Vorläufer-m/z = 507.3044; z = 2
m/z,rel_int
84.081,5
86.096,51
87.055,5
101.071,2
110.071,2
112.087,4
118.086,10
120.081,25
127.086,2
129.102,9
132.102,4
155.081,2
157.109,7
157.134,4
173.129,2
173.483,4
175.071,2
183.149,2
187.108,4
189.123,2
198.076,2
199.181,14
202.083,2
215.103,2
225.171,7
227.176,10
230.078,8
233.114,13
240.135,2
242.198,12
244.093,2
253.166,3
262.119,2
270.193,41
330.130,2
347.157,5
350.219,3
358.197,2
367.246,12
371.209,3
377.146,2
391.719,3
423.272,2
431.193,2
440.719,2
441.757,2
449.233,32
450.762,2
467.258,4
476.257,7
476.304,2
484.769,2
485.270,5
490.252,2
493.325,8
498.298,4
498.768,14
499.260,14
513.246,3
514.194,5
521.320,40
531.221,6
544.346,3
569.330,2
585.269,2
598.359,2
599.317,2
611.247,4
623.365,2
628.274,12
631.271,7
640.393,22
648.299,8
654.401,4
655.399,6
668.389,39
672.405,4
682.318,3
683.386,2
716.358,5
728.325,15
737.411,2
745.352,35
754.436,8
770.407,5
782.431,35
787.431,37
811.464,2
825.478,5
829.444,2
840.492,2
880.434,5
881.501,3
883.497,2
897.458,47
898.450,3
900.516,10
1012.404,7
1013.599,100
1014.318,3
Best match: ILDQKLNGL
Estimated confidence: firm
Also possible: none
Mods: none
Molecular formula: C45H80N12O14
Calculated mass: 1012.5917 Da
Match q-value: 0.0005
From protein: Kinetochore protein NDC80 homolog (NDC80, O14777)
Position in protein: 323-331
Organism: Homo sapiens
Peaks accounted for: y1 (132.102), y2 (189.123), y5 (544.346), y6 (672.405), y7 (787.431), y8 (900.516), y8++ (450.762), b2 (227.176), b5 (598.359), b7 (825.478), b8++ (441.757), y7-NH3 (770.407), y8-NH3 (883.497), a2 (199.181), prec-H2O++ (498.298), prec (1013.599), imm. K-NH3 (84.081), imm. L/I (86.096), imm. N (87.055), imm. Q (101.071)
Apparently also in the isolation window: RLPPGFNDV/2 at m/z 507.77, with y1 (118.086), y2 (233.114), b2 (270.193), y3 (347.157), b3 (367.246), b5 (521.320), y6 (648.299), b6 (668.389), y7 (745.352), b7 (782.431), b8 (897.458)

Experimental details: The sample originates from Homo sapiens. No enzymatic digestion preceded the measurement of these peptides. The spectra were recorded on Orbitrap Fusion.